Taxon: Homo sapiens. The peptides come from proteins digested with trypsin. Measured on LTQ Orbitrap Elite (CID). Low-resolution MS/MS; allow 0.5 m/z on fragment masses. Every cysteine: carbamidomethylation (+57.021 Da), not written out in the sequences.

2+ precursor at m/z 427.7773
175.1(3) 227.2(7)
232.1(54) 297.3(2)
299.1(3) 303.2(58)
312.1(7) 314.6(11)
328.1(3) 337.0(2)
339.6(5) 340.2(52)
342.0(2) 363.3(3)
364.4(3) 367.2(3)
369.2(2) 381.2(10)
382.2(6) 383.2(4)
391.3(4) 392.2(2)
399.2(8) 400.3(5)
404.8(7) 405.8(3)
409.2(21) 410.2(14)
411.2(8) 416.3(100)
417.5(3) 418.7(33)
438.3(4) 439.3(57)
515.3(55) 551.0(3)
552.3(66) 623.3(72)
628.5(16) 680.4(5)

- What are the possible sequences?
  {"[+27.9949]-VVLVLAGR": "high"}

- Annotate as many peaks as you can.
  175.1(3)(y1) 227.2(7)(b2)
232.1(54)(y2) 297.3(2)(?)
299.1(3)(?) 303.2(58)(y3)
312.1(7)(a3) 314.6(11)(y6++)
328.1(3)(?) 337.0(2)(?)
339.6(5)(?) 340.2(52)(b3)
342.0(2)(?) 363.3(3)(?)
364.4(3)(?) 367.2(3)(?)
369.2(2)(?) 381.2(10)(?)
382.2(6)(?) 383.2(4)(?)
391.3(4)(?) 392.2(2)(?)
399.2(8)(y4-NH3) 400.3(5)(?)
404.8(7)(?) 405.8(3)(?)
409.2(21)(?) 410.2(14)(?)
411.2(8)(?) 416.3(100)(y4)
417.5(3)(?) 418.7(33)(prec-H2O++)
438.3(4)(?) 439.3(57)(b4)
515.3(55)(y5) 551.0(3)(?)
552.3(66)(b5) 623.3(72)(b6)
628.5(16)(y6) 680.4(5)(b7)